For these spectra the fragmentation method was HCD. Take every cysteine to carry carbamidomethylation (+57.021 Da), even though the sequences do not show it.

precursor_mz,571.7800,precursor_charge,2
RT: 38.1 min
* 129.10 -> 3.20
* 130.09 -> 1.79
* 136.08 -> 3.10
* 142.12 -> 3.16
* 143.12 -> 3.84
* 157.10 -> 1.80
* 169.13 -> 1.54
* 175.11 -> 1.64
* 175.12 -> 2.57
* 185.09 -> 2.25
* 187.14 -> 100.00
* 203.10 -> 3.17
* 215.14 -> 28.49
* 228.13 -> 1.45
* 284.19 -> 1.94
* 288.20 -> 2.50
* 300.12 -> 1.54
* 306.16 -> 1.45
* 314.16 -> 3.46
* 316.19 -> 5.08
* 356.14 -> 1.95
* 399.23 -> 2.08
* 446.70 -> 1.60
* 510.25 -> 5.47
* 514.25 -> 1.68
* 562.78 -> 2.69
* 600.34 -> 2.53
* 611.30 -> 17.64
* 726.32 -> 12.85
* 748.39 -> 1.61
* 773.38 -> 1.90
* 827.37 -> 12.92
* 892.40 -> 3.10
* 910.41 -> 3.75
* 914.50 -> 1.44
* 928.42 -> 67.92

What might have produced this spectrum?
- TITTDTGFMR [0.99]

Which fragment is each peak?
175.11 = int TT-CO, 175.12 = y1, 185.09 = int TT-H2O, 187.14 = a2, 203.10 = int TT, 215.14 = b2, 306.16 = y2, 316.19 = b3, 399.23 = b4-H2O, 510.25 = y4, 514.25 = b5-H2O, 562.78 = precursor-H2O++, 611.30 = y5, 726.32 = y6, 827.37 = y7, 910.41 = y8-H2O, 928.42 = y8

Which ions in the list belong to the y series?
y1, y2, y4, y5, y6, y7 and y8.